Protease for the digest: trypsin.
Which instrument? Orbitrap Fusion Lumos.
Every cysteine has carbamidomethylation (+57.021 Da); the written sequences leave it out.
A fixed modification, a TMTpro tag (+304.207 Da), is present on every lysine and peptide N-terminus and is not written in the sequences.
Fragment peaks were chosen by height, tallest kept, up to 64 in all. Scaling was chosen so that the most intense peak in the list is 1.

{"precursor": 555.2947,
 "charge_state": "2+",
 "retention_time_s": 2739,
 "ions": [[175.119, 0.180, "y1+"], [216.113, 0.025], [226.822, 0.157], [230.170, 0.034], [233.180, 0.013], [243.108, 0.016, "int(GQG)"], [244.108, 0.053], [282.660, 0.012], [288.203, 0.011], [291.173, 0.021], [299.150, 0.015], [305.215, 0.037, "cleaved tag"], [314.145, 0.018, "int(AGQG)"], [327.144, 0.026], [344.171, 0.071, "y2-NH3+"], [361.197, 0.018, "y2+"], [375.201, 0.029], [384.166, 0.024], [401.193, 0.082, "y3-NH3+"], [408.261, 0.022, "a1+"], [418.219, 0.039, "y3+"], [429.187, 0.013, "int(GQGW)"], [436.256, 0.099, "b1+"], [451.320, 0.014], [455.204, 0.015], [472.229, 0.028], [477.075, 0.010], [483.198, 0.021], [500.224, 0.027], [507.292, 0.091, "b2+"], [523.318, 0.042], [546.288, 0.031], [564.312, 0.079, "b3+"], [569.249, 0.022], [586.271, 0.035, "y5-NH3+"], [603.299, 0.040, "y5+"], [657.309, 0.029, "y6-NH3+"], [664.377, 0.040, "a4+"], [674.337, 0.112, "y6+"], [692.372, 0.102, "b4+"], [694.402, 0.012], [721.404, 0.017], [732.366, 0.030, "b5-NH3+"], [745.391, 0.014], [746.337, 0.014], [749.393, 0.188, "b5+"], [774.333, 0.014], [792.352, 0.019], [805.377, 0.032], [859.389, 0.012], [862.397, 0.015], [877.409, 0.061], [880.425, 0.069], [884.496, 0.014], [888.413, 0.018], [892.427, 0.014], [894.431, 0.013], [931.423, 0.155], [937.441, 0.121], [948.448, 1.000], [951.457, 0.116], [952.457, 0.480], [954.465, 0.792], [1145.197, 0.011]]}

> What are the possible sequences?
MAGQGWR, almost certain

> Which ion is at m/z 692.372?
Peak m/z 692.372 -> b4+: the first 4 residues (MAGQ), charge 1+.

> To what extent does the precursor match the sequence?
Computed m/z 555.2959, giving -2.2 ppm error.

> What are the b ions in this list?
b1, b2, b3, b4 and b5.